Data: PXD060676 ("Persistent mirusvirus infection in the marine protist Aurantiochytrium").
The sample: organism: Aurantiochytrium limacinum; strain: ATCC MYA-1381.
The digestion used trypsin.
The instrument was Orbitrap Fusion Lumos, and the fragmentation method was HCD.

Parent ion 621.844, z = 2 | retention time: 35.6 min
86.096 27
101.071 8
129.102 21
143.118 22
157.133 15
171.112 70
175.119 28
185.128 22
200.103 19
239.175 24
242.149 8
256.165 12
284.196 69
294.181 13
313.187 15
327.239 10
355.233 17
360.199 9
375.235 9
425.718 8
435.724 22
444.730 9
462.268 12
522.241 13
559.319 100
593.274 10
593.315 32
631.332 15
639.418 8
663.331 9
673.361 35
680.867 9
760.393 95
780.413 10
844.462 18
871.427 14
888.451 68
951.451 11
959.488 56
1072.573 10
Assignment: VALAQSNPSSLR [99%]
PTMs: none
Molecular formula: C52H91N17O18
Explained intensity: 78%
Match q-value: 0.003
Order not shown by the fragments: V1-A2, S10-L11
Ions assigned: y5 = 559.319; y7 = 760.393; b2 = 171.112; b3 = 284.196; y8 = 888.451; y9 = 959.488; y6 = 673.361; y1 = 175.119; L/I immonium = 86.096; int(AL) = 185.128; y8-H2O(2+) = 435.724; a2 = 143.118; int(AQ) = 200.103; b4 = 355.233; int(LAQ) = 313.187; int(AL-CO) = 157.133; y8-NH3 = 871.427; int(ALA) = 256.165; y4 = 462.268; y10 = 1072.573; a4 = 327.239; y8(2+) = 444.730; y3 = 375.235; Q immonium = 101.071